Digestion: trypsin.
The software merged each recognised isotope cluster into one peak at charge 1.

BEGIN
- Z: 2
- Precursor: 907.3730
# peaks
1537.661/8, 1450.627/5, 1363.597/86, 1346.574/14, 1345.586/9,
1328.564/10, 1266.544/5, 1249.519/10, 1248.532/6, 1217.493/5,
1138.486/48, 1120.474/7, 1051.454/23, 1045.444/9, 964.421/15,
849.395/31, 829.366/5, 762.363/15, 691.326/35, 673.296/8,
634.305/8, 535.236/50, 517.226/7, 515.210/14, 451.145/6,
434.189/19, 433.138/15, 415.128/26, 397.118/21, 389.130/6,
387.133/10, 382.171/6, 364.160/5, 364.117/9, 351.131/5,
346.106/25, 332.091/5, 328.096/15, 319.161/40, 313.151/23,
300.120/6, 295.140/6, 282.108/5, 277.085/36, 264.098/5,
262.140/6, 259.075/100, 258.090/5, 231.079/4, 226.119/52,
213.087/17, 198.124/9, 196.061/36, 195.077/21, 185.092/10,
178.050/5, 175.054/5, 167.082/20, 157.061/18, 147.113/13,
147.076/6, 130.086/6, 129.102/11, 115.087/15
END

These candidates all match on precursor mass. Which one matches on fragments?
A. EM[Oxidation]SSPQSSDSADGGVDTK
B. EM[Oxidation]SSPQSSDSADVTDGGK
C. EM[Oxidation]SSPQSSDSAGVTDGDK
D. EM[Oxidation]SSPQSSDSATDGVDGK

EM[Oxidation]SSPQSSDSAGVTDGDK (C).

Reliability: 99%
Matched peaks: 129.102 [y1-H2O], 130.086 [y1-NH3], 147.113 [y1], 167.082 [SP-H2O internal], 185.092 [SP internal], 198.124 [PQ-CO internal], 213.087 [b2-CH4SO], 226.119 [PQ internal], 259.075 [b2-H2O], 262.140 [y2], 277.085 [b2], 295.140 [SPQ-H2O internal], 300.120 [b3-CH4SO], 313.151 [SPQ internal], 319.161 [y3], 346.106 [b3-H2O], 364.117 [b3], 389.130 [TDGD internal], 433.138 [b4-H2O], 434.189 [y4], 451.145 [b4], 515.210 [PQSSD internal], 517.226 [y5-H2O], 535.236 [y5], 634.305 [y6], 673.296 [y14-H2O^2], 691.326 [y7], 762.363 [y8], 849.395 [y9], 964.421 [y10], 1051.454 [y11], 1120.474 [y12-H2O], 1138.486 [y12], 1248.532 [y13-H2O], 1249.519 [y13-NH3], 1266.544 [y13], 1345.586 [y14-H2O], 1346.574 [y14-NH3], 1363.597 [y14], 1450.627 [y15], 1537.661 [y16]